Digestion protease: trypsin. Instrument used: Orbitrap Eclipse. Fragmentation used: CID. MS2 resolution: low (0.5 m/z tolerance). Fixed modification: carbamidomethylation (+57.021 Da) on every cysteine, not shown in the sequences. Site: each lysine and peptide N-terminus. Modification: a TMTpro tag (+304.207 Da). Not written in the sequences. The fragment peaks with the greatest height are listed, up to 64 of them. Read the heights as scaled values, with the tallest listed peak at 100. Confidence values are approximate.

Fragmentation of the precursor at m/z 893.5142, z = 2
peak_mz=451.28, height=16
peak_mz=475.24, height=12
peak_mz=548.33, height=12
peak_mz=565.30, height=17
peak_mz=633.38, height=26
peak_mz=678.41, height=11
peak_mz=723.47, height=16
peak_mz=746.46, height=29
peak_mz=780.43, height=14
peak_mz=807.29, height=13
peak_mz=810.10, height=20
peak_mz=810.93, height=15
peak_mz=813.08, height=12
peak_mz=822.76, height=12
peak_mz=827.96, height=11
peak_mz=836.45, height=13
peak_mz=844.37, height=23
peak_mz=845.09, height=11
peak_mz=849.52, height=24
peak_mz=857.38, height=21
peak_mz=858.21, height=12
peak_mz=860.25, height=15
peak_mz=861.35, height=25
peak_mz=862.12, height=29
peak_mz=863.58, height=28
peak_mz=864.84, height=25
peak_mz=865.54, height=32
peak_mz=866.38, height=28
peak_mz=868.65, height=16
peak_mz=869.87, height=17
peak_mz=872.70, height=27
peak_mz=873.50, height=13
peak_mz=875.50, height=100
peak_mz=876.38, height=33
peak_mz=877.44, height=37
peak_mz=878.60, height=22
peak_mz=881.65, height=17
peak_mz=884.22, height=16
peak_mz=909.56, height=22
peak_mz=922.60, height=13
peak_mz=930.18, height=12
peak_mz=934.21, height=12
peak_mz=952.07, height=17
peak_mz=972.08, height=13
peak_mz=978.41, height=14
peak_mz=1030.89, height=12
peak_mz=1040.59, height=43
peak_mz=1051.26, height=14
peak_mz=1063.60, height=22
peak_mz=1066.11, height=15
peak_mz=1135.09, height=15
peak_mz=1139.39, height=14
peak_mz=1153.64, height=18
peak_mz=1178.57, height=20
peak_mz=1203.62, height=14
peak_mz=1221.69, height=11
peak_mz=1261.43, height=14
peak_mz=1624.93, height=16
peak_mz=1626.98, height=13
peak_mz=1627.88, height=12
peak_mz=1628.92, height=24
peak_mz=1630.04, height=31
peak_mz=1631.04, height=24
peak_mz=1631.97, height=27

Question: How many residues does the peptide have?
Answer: It has 10 residues.

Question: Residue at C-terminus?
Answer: K (lysine).

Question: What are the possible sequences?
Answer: SQILMWSANK
Confidence in the match: 0.99

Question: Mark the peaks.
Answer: [(451.28, "y1"), (565.30, "y2"), (723.47, "y4"), (909.56, "y5"), (1040.59, "y6"), (1153.64, "y7"), (633.38, "b3"), (746.46, "b4"), (877.44, "b5"), (1063.60, "b6"), (1221.69, "b8"), (548.33, "y2-NH3"), (1203.62, "b8-H2O"), (849.52, "a5"), (878.60, "b5 isotope")]

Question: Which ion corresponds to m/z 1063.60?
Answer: That's b6 at m/z 1063.60, in other words the first 6 residues (SQILMW), charge 1+.

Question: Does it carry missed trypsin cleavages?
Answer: None were missed.

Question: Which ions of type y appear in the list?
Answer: y1, y2, y4, y5, y6 and y7.

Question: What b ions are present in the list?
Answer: b3, b4, b5, b6 and b8.